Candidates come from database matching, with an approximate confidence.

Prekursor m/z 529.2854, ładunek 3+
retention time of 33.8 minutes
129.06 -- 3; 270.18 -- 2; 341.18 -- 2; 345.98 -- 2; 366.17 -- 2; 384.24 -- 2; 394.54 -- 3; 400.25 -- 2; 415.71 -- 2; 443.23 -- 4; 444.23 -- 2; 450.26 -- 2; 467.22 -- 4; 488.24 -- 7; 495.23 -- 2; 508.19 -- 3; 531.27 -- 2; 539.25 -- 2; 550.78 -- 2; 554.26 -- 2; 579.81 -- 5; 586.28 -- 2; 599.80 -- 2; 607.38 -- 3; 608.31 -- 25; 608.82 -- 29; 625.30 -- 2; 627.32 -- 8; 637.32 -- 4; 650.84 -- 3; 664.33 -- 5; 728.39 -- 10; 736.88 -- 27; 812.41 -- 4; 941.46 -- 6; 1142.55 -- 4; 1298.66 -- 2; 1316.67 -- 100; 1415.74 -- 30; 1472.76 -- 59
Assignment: LGVTGSLQWRPTDR
Probability correct: 99%
Other candidates: none in contention
Mods: none; Elemental formula: C69H112N22O21; Share of listed intensity explained: 81%; Order not shown by the fragments: S6-Q8, W9-R10, P11-R14
Explained peaks: [(488.24, "y4"), (415.71, "y6^2"), (579.81, "y9^2"), (608.31, "y10^2"), (1316.67, "y11"), (1415.74, "y12"), (1472.76, "y13"), (736.88, "y13^2"), (270.18, "b3"), (627.32, "y5-NH3"), (812.41, "y6-H2O"), (941.46, "y7-NH3"), (599.80, "y10-NH3^2"), (1298.66, "y11-H2O"), (608.82, "y10^2+i")]

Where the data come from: The sample analysed here came from Caulobacter vibrioides NA1000. Conditions of this sample: strain: NA1000; material: whole cells. The proteins underwent trypsin digestion. Mass spectrometer: timsTOF Pro.